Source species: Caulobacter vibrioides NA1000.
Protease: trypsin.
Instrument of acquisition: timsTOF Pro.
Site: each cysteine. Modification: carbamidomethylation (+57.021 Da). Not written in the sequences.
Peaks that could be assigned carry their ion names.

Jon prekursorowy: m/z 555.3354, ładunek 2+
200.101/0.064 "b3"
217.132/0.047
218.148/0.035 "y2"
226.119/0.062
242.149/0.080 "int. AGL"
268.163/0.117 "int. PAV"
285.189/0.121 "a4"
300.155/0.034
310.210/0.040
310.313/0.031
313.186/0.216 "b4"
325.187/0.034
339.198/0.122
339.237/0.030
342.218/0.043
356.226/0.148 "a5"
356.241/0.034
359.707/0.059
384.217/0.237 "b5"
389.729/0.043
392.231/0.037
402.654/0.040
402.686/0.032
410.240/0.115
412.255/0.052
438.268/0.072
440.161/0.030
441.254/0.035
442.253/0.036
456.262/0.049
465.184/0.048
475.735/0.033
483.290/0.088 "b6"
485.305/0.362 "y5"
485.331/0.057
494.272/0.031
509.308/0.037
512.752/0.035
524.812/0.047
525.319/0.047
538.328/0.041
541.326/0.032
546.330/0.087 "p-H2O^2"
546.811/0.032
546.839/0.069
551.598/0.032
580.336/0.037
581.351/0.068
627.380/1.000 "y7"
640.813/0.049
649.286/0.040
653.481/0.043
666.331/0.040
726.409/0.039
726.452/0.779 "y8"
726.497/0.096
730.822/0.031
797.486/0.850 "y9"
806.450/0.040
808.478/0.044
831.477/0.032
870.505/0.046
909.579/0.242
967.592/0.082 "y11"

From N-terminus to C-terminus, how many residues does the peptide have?
Residue count: 13.

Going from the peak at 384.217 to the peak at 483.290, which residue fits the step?
The peaks are 99.073 apart, matching valine (V) with residue mass 99.068.

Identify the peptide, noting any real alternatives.
* AAGLAVAAPAVAK (high)